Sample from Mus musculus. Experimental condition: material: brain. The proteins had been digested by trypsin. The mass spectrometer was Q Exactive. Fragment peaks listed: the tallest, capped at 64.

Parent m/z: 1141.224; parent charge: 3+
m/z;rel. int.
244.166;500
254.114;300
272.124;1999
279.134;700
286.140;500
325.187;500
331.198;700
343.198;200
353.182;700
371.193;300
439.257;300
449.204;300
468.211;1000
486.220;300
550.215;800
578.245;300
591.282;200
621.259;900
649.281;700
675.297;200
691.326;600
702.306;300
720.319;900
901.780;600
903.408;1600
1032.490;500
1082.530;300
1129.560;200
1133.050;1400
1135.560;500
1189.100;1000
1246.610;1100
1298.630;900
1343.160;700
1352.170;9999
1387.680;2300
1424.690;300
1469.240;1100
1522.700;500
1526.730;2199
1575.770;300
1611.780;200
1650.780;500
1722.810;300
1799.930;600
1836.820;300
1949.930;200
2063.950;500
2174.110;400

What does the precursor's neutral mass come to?
First m/z − 1.00728, then × 3: 3420.650 Da.

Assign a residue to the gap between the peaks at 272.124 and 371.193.
gap=99.069; residue=valine (V); residue mass=99.068

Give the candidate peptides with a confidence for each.
#1 EAAVDYAPIDITVNLDAGASHGPLQPDSASDSPK 0.99

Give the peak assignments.
272.124 -> b3+, 903.408 -> y9+, 1246.610 -> y25++, 468.211 -> b5-H2O+, 1189.100 -> y24++, 720.319 -> b7+, 1298.630 -> y13+, 331.198 -> y3+, 353.182 -> b4-H2O+, 649.281 -> b6+, 1343.160 -> y27-NH3++, 691.326 -> y7+, 244.166 -> y2+, 286.140 -> int. AVD, 1032.490 -> y21++, 1135.560 -> parent-NH3+++, 1522.700 -> y15+, 1650.780 -> y17+, 2063.950 -> y21+, 254.114 -> b3-H2O+, 371.193 -> b4+, 439.257 -> int. PIDI, 449.204 -> int. AVDY, 486.220 -> b5+, 702.306 -> b7-H2O+, 1082.530 -> b22-NH3++, 1575.770 -> y31++, 1836.820 -> y19+, 343.198 -> a4+, 1949.930 -> y20+

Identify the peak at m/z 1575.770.
The identity of the m/z 1575.770 peak is y31++: the last 31 residues (VDYAPIDITVNLDAGASHGPLQPDSASDSPK), charge 2+.